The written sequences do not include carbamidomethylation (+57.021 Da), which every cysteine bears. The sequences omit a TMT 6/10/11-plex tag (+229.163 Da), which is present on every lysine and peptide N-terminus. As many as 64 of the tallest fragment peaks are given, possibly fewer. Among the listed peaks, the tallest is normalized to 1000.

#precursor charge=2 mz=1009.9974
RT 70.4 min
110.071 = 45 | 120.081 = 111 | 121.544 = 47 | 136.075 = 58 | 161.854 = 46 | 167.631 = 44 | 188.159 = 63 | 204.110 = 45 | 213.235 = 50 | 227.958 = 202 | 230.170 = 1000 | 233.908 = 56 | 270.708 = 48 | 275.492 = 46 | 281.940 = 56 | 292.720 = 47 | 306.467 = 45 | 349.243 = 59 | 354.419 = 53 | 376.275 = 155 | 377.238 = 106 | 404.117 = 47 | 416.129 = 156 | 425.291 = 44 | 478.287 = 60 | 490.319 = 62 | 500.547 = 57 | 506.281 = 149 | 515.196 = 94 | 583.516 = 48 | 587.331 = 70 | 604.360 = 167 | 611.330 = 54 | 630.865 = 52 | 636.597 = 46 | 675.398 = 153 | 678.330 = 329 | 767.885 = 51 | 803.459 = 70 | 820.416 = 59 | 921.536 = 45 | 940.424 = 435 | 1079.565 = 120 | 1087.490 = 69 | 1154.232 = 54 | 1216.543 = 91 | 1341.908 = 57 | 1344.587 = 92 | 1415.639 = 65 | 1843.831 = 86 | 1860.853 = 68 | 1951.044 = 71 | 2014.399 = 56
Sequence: FEGDFDFEQANNK - 0.99
Mods: only the fixed ones
Chemical formula: C85[13C]8H133N19[15N]2O29
Monoisotopic mass: 2017.9787 Da
Precursor error: +0.8 ppm
Bonds covered: 10 of 12
From protein: Trailer hitch, isoform H (tral, M9PF20)
Protein positions: 407-419
Protein's organism: Drosophila melanogaster
Observed mass: 2017.980 Da
Stretches of unproven order: G3-D4, F5-D6
Peak annotations: [(120.081, "Imm-F"), (230.170, "whole tag"), (349.243, "a1"), (376.275, "y1"), (377.238, "b1"), (478.287, "a2"), (490.319, "y2"), (506.281, "b2"), (587.331, "y3-17"), (604.360, "y3"), (675.398, "y4"), (678.330, "b4"), (803.459, "y5"), (940.424, "b6"), (1079.565, "y7"), (1087.490, "b7"), (1216.543, "b8"), (1344.587, "b9"), (1415.639, "b10")]

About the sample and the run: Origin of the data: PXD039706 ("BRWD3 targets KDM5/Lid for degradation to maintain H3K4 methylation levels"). Source organism: Drosophila melanogaster. Conditions of this sample: material: embryos; time: 18-24 h after egg laying; extract: anti-HA immunoprecipitation; mixed conditions: BRWD3-HA IP and Oregon-R control IP, 3 replicates each. Digestion enzyme: trypsin. Instrument and fragmentation method: Orbitrap Fusion, HCD.